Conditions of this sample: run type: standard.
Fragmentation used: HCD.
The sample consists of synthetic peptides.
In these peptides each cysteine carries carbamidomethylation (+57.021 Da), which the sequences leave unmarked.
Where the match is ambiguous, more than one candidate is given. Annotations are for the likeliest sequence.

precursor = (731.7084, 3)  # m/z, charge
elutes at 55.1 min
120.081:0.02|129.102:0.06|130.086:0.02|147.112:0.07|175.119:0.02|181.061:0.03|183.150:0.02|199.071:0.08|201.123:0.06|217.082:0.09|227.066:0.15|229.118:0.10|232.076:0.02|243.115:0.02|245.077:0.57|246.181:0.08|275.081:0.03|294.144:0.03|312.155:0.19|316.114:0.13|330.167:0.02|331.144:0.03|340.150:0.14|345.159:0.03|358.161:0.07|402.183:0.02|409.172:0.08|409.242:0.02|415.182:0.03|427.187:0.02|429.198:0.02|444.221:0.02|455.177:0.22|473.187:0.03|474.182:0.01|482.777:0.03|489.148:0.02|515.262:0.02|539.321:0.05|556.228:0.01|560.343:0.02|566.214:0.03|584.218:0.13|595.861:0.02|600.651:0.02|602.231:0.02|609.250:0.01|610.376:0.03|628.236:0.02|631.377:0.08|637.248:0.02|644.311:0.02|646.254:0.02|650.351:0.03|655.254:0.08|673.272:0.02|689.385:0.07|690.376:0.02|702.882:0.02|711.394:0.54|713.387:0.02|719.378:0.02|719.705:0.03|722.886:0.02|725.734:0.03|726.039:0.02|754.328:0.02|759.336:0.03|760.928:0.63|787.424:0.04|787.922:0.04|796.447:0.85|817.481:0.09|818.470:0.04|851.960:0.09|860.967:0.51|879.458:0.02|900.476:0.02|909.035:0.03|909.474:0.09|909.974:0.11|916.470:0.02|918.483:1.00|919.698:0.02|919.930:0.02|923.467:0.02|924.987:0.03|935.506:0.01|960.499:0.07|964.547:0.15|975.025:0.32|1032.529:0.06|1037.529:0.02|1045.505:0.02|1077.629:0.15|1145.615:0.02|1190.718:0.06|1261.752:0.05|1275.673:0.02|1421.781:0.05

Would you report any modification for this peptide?
No reportable modification.

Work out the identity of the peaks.
147.112 y1 | 246.181 y2 | 560.343 y5 | 689.385 y6 | 817.481 y7 | 409.242 y7++ | 964.547 y8 | 482.777 y8++ | 1077.629 y9 | 539.321 y9++ | 1190.718 y10 | 595.861 y10++ | 1261.752 y11 | 631.377 y11++ | 1421.781 y12 | 711.394 y12++ | 760.928 y13++ | 796.447 y14++ | 860.967 y15++ | 918.483 y16++ | 975.025 y17++ | 650.351 y17+++ | 1032.529 y18++ | 245.077 b2 | 358.161 b3 | 473.187 b4 | 602.231 b5 | 673.272 b6 | 129.102 y1-H2O | 130.086 y1-NH3 | 702.882 y12-NH3++ | 851.960 y15-H2O++ | 909.474 y16-H2O++ | 909.974 y16-NH3++ | 227.066 b2-H2O | 340.150 b3-H2O | 455.177 b4-H2O | 584.218 b5-H2O | 655.254 b6-H2O | 754.328 b7-H2O | 217.082 a2 | 330.167 a3 | 726.039 parent-NH3+++ | 201.123 int. SI | 229.118 int. DI | 232.076 int. CA | 316.114 int. DEA | 331.144 int. AVC | 345.159 int. CAI | 402.183 int. AVCA | 415.182 int. DEAV | 429.198 int. IDEA | 120.081 Imm-F

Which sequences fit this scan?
{"EDIDEAVCAILFKENSIVK": "99%"}